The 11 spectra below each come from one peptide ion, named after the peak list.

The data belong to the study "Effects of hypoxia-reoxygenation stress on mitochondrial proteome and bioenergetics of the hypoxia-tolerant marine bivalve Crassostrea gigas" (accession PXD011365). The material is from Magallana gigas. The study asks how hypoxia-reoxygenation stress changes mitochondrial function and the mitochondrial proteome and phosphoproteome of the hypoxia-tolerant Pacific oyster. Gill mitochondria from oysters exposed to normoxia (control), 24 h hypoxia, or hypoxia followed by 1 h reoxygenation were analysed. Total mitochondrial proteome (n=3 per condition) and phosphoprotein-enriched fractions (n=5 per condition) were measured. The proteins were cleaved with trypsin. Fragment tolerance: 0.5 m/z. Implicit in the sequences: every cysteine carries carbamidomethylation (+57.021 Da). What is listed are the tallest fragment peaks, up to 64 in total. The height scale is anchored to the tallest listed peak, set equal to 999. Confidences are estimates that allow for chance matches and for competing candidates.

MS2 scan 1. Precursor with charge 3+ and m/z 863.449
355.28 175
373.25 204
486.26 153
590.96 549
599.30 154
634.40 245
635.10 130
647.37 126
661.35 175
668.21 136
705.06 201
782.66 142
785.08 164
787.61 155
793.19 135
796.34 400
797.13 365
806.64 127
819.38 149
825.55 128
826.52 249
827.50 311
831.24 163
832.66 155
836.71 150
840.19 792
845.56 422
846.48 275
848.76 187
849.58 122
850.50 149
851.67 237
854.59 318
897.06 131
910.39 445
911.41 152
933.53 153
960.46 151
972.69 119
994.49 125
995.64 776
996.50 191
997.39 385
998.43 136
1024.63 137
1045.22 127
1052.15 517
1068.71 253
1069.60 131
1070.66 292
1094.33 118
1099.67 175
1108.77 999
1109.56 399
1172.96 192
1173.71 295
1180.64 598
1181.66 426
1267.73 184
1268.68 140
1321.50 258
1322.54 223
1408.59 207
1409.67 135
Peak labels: y3 373.25, y4 486.26, y5 599.30, y7 826.52, y11 1180.64, y11 2+ 590.96, y12 1267.73, y12 2+ 634.40, y15 2+ 796.34, y16 2+ 840.19, y20 2+ 1070.66, b8 910.39, b9 997.39, b10 1094.33, b12 1321.50, b12 2+ 661.35, b13 1408.59, b13 2+ 705.06, b16 2+ 832.66, b19 2+ 995.64, b20 2+ 1052.15, b21 2+ 1108.77, b22 2+ 1172.96, y15-H2O 2+ 787.61, b7-H2O 793.19, b21-H2O 2+ 1099.67, b8 isotope 911.41, b9 isotope 998.43, y11 isotope 1181.66, y12 isotope 1268.68, b12 isotope 1322.54, b13 isotope 1409.67
Peptide call: TSFISDCVSPNISPASVQVILEPK (confidence 0.90)
Modified residues: only the fixed ones
Calculated mass: 2587.3204 Da
Explained intensity: 62%
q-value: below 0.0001
Order not shown by the fragments: T1-I4, S5-V8, N11-I12, P14-S16, Q18-V19, P23-K24

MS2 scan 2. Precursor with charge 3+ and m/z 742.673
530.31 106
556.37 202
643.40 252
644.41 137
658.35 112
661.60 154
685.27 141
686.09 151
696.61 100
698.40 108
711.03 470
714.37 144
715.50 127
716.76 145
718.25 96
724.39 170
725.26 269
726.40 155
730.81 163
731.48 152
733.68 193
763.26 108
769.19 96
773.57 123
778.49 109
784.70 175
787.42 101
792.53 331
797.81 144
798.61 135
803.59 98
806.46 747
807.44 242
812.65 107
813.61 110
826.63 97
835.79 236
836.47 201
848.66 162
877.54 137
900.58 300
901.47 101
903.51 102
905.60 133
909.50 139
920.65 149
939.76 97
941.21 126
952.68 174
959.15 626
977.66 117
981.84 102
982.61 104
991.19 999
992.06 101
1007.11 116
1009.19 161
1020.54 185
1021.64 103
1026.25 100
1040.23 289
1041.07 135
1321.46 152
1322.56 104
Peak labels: y4 556.37, y5 643.40, y6 806.46, y7 905.60, y8 1020.54, y17 2+ 991.19, b7 714.37, b12 2+ 661.60, b13 2+ 711.03, b14 2+ 792.53, b16 2+ 909.50, b17 2+ 959.15, b16-H2O 2+ 900.58, y5 isotope 644.41, y6 isotope 807.44, y8 isotope 1021.64
Peptide call: NMPANSVESFEDVYSFVYK (confidence 0.90)
Modified residues: none
Calculated mass: 2224.9987 Da
Explained intensity: 44%
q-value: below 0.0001
Order not shown by the fragments: N1-M2, P3-V7, E8-E11, Y18-K19

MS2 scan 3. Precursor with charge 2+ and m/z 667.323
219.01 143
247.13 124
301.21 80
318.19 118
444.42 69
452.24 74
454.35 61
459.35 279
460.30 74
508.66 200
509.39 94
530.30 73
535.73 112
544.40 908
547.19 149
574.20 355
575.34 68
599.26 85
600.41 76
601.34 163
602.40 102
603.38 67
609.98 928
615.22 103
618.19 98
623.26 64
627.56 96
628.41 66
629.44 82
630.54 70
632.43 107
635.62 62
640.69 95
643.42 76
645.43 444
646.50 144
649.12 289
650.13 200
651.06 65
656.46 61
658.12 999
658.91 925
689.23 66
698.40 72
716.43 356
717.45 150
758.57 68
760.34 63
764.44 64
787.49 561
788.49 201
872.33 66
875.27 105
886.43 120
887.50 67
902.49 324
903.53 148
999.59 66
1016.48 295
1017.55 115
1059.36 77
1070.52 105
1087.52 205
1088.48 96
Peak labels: y4 459.35, y5 574.20, y6 645.43, y7 716.43, y8 787.49, y9 902.49, y10 1016.48, y11 1087.52, y11 2+ 544.40, y12 2+ 609.98, b2 247.13, b3 318.19, b5 547.19, b6 618.19, b7 689.23, b8 760.34, b9 875.27, b11 1059.36, y7-H2O 698.40, y10-NH3 999.59, y11-NH3 1070.52, b5-NH3 530.30, a2 219.01, p-H2O 2+ 658.12, y4 isotope 460.30, y5 isotope 575.34, y6 isotope 646.50, y7 isotope 717.45, y8 isotope 788.49, y9 isotope 903.53, y10 isotope 1017.55, y11 isotope 1088.48
Peptide call: DMANDAAADALKK (confidence 0.99)
Modified residues: none
Calculated mass: 1332.6344 Da
Explained intensity: 67%
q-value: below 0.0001
Order not shown by the fragments: A10-L11

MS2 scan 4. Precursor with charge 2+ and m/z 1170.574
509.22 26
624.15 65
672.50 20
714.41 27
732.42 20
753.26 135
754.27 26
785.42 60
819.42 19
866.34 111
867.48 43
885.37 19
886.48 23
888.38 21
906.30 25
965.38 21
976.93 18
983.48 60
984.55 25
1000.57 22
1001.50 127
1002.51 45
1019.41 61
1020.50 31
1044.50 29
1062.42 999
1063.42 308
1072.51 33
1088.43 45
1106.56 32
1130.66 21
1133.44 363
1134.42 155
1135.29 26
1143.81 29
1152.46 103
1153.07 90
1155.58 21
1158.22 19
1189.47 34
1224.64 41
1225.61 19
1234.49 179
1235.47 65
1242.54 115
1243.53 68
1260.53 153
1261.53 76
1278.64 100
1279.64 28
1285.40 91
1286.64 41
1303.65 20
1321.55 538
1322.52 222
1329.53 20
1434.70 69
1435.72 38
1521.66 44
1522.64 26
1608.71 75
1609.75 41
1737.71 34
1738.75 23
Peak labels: y4 509.22, y5 624.15, y6 753.26, y7 866.34, y8 965.38, y9 1062.42, y10 1133.44, y11 1234.49, y12 1321.55, y13 1434.70, y14 1521.66, y15 1608.71, y16 1737.71, b6 732.42, b7 819.42, b8 906.30, b9 1019.41, b10 1106.56, b12 1278.64, y9-H2O 1044.50, b6-H2O 714.41, b8-H2O 888.38, b9-H2O 1001.50, b10-H2O 1088.43, b11-H2O 1189.47, b12-H2O 1260.53, y6 isotope 754.27, y7 isotope 867.48, b9 isotope 1020.50, y9 isotope 1063.42, y10 isotope 1134.42, y11 isotope 1235.47, b12 isotope 1279.64, y12 isotope 1322.52, y13 isotope 1435.72, y14 isotope 1522.64, y15 isotope 1609.75, y16 isotope 1738.75
Peptide call: FLTQLESSISTAPVIEDCSSR (confidence 0.99)
Modified residues: only the fixed ones
Calculated mass: 2339.1315 Da
Explained intensity: 79%
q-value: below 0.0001
Order not shown by the fragments: F1-L5, C18-R21

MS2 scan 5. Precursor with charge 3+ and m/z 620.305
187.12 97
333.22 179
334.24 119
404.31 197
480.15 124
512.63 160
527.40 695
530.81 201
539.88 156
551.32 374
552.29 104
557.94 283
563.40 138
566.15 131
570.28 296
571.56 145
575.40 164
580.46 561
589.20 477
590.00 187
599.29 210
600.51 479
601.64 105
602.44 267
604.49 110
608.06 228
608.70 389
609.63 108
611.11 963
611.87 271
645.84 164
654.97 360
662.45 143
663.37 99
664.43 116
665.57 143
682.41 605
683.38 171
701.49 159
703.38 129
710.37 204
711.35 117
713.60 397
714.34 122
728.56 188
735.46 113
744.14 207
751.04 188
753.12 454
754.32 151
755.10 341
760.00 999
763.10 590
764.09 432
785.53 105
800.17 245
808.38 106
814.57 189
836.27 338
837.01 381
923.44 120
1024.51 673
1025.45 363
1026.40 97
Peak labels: y3 333.22, y4 404.31, y5 551.32, y6 682.41, b9 2+ 539.88, b10 2+ 589.20, b11 2+ 654.97, b12 2+ 728.56, b14 2+ 814.57, b5-NH3 599.29, b9-H2O 2+ 530.81, b10-H2O 2+ 580.46, b11-H2O 2+ 645.84, b13-H2O 2+ 755.10, y5 isotope 552.29, y6 isotope 683.38
Peptide call: QTKEEVFDTVMFATGR (confidence 0.90)
Modified residues: none
Calculated mass: 1857.8931 Da
Explained intensity: 26%
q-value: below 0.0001
Order not shown by the fragments: Q1-T9, G15-R16

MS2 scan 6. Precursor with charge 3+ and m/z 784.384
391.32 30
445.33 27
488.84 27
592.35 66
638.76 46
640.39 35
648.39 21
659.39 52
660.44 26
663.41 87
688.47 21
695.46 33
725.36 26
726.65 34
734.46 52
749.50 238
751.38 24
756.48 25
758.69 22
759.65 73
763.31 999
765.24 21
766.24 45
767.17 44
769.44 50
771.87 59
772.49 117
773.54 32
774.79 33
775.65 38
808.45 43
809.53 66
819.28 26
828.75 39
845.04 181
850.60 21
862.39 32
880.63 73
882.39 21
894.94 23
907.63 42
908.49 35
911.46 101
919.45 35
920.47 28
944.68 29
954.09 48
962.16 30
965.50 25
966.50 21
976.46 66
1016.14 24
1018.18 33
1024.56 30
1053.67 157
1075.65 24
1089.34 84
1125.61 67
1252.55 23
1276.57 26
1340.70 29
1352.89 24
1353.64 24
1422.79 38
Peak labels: y4 445.33, y5 592.35, y6 663.41, y9 976.46, y9 2+ 488.84, y10 1075.65, y13 2+ 695.46, b13 1276.57, b14 2+ 688.47, b19 2+ 954.09, b21 2+ 1053.67, b22 2+ 1089.34, y16 2+ or b17 2+ 845.04
Peptide call: STLGCSGADISNIVNQAAFQAAR (confidence 0.90)
Modified residues: only the fixed ones
Calculated mass: 2350.1336 Da
Explained intensity: 21%
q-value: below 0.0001
Protein match: AAA+ ATPase domain-containing protein (A0A8W8MV81)
Order not shown by the fragments: S1-I10, S11-I13, N15-A17, Q20-A21

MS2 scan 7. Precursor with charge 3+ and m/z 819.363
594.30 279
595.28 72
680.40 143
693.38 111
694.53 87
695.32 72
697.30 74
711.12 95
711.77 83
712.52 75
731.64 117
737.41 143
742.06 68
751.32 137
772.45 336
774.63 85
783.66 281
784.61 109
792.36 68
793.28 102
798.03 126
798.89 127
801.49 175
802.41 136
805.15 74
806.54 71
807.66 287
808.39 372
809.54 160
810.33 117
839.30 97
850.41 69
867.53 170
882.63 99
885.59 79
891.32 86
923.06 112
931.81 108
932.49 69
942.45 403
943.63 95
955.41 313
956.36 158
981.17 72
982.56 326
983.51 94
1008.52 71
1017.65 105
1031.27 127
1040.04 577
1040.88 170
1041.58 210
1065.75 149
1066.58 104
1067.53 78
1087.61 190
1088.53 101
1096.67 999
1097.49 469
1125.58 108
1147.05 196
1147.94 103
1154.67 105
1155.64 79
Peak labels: y5 594.30, y6 693.38, y7 808.39, y8 955.41, y10 1125.58, y14 2+ 783.66, y17 2+ 982.56, y18 2+ 1040.04, y19 2+ 1096.67, b7 891.32, b13 2+ 751.32, b15 2+ 882.63, b16 2+ 931.81, b18 2+ 1017.65, b18-H2O 2+ 1008.52, b9 or y19-H2O 2+ 1087.61, y5 isotope 595.28, y7 isotope 809.54, y8 isotope 956.36
Peptide call: YTIDCTHPVEDGIM(ox)DVGNFEK (confidence 0.99)
Modified residues: oxidation on M14
Calculated mass: 2455.0672 Da
Explained intensity: 43%
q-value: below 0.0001
Order not shown by the fragments: Y1-T2, C5-H7, P8-D11, G12-I13, G17-N18, F19-K21

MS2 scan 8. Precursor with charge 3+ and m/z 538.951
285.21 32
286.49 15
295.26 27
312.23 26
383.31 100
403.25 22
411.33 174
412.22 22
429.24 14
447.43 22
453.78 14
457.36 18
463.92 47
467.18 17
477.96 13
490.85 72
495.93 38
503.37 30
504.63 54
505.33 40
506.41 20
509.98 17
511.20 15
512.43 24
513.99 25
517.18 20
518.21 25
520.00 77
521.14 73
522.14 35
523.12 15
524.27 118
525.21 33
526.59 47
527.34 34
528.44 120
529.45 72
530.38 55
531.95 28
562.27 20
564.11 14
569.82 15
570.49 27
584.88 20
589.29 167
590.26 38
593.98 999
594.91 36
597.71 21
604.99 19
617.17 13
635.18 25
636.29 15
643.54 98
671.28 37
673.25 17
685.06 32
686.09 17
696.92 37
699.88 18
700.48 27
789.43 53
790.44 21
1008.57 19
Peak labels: y3 403.25, y4 589.29, y6 789.43, y7 2+ 463.92, y9 2+ 593.98, y10 2+ 643.54, b9 2+ 513.99, y8-H2O 2+ 528.44, b3-H2O 312.23, b4-H2O 411.33, b5-H2O 524.27, b4-H2O isotope 412.22, b5-H2O isotope 525.21, y4 isotope 590.26, y6 isotope 790.44
Peptide call: ESLVLFHSIWNNR (confidence 0.99)
Modified residues: none
Calculated mass: 1613.8314 Da
Explained intensity: 57%
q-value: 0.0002
Order not shown by the fragments: E1-L3, L5-F6, S8-I9, N11-R13

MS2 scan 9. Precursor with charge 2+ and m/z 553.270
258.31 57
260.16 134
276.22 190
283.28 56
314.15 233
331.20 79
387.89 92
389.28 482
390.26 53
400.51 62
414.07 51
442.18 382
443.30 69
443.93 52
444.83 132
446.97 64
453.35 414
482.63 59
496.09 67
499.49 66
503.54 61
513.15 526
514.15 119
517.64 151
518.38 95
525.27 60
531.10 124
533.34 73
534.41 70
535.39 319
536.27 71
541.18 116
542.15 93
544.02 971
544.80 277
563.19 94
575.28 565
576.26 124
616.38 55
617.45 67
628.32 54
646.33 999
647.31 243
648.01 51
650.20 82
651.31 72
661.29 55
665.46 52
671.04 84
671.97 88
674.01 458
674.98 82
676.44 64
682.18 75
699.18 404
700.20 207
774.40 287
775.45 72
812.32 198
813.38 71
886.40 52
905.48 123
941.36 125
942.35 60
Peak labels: y2 276.22, y3 389.28, y4 575.28, y5 646.33, y6 774.40, y6 2+ 387.89, y7 905.48, y7 2+ 453.35, b5 531.10, y5-H2O 628.32, b3-H2O 314.15, b4-H2O 442.18, b5-H2O 513.15, b7-H2O 812.32, b8-H2O 941.36, p-H2O 2+ 544.02, y3 isotope 390.26, b4-H2O isotope 443.30, y4 isotope 576.26, y5 isotope 647.31, y6 isotope 775.45
Peptide call: EAMQAWLEK (confidence 0.99)
Modified residues: none
Calculated mass: 1104.5274 Da
Explained intensity: 58%
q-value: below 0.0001
Protein match: Methylglutaconyl-CoA hydratase, mitochondrial (A0A8W8M5C1)
Order not shown by the fragments: E1-A2, E8-K9

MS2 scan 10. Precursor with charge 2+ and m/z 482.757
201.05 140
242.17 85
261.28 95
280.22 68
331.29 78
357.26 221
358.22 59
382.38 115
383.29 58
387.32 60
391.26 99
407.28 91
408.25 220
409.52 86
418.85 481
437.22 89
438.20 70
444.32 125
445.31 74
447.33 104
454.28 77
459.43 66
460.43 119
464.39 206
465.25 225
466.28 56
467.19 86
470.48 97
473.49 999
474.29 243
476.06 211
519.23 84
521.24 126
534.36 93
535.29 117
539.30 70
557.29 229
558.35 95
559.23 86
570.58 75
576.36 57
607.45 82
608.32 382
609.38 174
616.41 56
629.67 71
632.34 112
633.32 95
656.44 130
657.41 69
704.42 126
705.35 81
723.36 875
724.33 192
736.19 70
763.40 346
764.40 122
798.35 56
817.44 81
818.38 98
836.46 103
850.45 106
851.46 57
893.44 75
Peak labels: y3 408.25, y4 521.24, y5 608.32, y6 723.36, y7 836.46, y7 2+ 418.85, y8 893.44, y8 2+ 447.33, b3 242.17, b4 357.26, b5 444.32, b6 557.29, b7 704.42, b8 818.38, b6-H2O 539.30, y2 or y4 2+ 261.28, p-H2O 2+ 473.49, b4 isotope 358.22, b6 isotope 558.35, y5 isotope 609.38, y6 isotope 724.33
Peptide call: AGIDSLFNK (confidence 0.99)
Modified residues: none
Calculated mass: 963.5025 Da
Explained intensity: 53%
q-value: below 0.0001
Order not shown by the fragments: none

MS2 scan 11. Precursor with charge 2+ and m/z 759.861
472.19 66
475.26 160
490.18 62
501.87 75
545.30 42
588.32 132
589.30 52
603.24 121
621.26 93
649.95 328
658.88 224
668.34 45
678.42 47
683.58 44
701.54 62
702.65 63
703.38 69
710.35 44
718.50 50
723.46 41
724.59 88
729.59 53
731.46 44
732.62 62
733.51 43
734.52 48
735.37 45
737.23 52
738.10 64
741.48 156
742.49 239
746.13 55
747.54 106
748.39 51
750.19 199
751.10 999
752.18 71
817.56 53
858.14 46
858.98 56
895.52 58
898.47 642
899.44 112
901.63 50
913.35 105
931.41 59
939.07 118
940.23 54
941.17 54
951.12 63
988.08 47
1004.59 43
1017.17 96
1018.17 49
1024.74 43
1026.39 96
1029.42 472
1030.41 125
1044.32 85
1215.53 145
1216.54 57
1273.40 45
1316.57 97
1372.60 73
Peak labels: y4 475.26, y5 588.32, y7 898.47, y8 1029.42, y9 1215.53, y10 1316.57, y10 2+ 658.88, b4 490.18, b5 621.26, b7 931.41, b8 1044.32, b10 1273.40, b11 1372.60, y10-H2O 2+ 649.95, b4-H2O 472.19, b5-H2O 603.24, b6-H2O 750.19, b7-H2O 913.35, b8-H2O 1026.39, p-H2O 2+ 751.10, y5 isotope 589.30, y7 isotope 899.44, y8 isotope 1030.41, y9 isotope 1216.54
Peptide call: MATWMFYLNDVK (confidence 0.99)
Modified residues: none
Calculated mass: 1517.7047 Da
Explained intensity: 64%
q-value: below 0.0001
Order not shown by the fragments: M1-A2, F6-Y7, N9-D10